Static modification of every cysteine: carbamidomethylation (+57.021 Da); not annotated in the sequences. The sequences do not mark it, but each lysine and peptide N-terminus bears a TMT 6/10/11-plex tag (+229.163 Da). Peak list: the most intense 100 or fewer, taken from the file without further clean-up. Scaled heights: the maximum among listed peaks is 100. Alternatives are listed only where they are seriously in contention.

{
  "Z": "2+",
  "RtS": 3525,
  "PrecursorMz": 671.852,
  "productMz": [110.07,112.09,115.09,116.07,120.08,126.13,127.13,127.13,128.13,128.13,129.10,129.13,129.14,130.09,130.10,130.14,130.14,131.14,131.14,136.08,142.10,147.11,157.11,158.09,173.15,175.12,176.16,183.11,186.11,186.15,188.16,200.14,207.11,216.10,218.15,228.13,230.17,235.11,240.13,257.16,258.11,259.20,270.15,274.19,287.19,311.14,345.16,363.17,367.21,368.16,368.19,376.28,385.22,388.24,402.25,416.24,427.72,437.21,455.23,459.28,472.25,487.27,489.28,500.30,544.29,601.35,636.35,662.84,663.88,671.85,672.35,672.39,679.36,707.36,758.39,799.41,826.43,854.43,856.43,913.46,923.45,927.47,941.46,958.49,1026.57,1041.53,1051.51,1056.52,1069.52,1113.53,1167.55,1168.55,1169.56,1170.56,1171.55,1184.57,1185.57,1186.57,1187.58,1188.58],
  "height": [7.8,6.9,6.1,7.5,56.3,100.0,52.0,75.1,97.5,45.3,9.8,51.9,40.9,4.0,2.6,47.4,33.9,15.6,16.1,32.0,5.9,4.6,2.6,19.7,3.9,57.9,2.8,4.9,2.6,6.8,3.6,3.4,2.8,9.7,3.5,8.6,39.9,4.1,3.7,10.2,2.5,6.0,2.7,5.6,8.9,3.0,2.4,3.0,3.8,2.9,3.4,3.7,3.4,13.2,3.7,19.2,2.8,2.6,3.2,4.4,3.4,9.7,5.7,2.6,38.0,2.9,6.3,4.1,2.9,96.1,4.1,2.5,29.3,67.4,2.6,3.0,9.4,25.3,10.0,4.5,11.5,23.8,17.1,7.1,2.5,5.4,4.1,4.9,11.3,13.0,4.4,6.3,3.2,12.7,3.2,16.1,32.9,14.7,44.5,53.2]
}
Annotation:
175.12  y1+
274.19  y2+
402.25  y3+
489.28  y4+
636.35  y5+
799.41  y6+
856.43  y7+
927.47  y8+
1056.52  y9+
287.19  b1+
416.24  b2+
487.27  b3+
544.29  b4+
707.36  b5+
854.43  b6+
941.46  b7+
1069.52  b8+
157.11  y1-H2O+
158.09  y1-NH3+
257.16  y2-NH3+
385.22  y3-NH3+
472.25  y4-NH3+
923.45  b7-H2O+
1051.51  b8-H2O+
259.20  a1+
388.24  a2+
459.28  a3+
679.36  a5+
826.43  a6+
913.46  a7+
1041.53  a8+
671.85  precursor++
200.14  internal QV-CO
207.11  internal FS-CO
216.10  internal SQ
228.13  internal QV
235.11  internal FS
258.11  internal EAG
311.14  internal YF
345.16  internal FSQ-H2O
363.17  internal FSQ
368.16  internal GYF
112.09  immonium R-NH3
120.08  immonium F
136.08  immonium Y
230.17  intact tag
126.13  tag reporter
127.13  tag reporter
127.13  tag reporter
128.13  tag reporter
128.13  tag reporter
129.13  tag reporter
129.14  tag reporter
130.14  tag reporter
130.14  tag reporter
131.14  tag reporter
131.14  tag reporter
Top hit: GEAGYFSQVR (confidence 99%)
Modified residues: only the fixed ones; Chemical formula: C57[13C]4H92N15[15N]O18; Intensity explained: 79%; Cleavages seen: 9 of 9; Protein: THO complex subunit 2 (tho2, E2QCS8); Location: 772-781; Protein's organism: Drosophila melanogaster; Observed mass: 1341.689 Da; Order taken from the database: none

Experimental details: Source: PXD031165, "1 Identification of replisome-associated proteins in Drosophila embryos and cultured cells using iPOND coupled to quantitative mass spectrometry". The biological source of the sample is Drosophila melanogaster. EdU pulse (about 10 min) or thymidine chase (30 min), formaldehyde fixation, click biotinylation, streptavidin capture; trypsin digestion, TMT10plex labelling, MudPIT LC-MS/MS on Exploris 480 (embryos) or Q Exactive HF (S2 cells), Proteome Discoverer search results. Conditions of this sample: extract: iPOND streptavidin pull-down of EdU-labelled nascent chromatin; multiplexed conditions: EdU pulse and thymidine chase replicates. Proteins were subjected to digestion with trypsin. Ion dissociation was performed by HCD.